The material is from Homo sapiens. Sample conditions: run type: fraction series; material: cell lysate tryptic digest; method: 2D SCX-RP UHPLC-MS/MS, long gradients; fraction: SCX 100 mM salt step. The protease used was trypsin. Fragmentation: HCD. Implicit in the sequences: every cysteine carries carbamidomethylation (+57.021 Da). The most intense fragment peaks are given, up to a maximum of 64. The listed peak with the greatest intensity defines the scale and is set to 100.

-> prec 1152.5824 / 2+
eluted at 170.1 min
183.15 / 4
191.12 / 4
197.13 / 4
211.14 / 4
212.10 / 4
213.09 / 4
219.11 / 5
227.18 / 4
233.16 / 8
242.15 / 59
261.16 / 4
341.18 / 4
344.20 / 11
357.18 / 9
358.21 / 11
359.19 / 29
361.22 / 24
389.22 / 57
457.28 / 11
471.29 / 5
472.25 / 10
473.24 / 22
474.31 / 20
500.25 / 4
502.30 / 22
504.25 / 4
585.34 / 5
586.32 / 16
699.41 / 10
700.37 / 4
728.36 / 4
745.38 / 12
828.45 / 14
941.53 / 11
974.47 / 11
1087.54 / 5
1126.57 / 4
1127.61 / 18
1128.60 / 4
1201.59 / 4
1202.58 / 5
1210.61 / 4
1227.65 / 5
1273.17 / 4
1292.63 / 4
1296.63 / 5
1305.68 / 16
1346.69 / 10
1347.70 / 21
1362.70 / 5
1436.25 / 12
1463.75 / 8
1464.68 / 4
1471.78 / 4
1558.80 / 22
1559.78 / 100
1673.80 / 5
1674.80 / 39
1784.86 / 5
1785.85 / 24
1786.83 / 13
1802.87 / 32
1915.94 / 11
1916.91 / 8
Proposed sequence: GLAFIQDPDGYWIEILNPN[+0.9840]K, low / GLAFIQDPDGYWIEILN[+0.9840]PNK, low
Localization is not certain.
From protein: Lactoylglutathione lyase (GLO1, Q04760)
Location: 160-179
Protein's organism: Homo sapiens
Observed mass: 2303.150 Da
Assigned peaks (top candidate):
  359.19 y3 +PN[+0.9840]K
  473.24 y4 +N
  586.32 y5 +L
  699.41 y6 +I
  828.45 y7 +E
  941.53 y8 +I
  1127.61 y9 +W
  1347.70 y11 +GY
  1559.78 y13 +PD
  1674.80 y14 +D
  1802.87 y15 +Q
  1915.94 y16 +I
  242.15 b3 +GLA
  389.22 b4 +F
  502.30 b5 +I
  745.38 b7 +QD
  341.18 y3-H2O
  1784.86 y15-H2O
  1785.85 y15-NH3
  728.36 b7-NH3
  361.22 a4
  474.31 a5
  191.12 internal AF-CO
  212.10 internal NP
  213.09 internal DP
  219.11 internal AF
  227.18 internal IL
  233.16 internal FI-CO
  261.16 internal FI
  357.18 internal IQD
  504.25 internal FIQD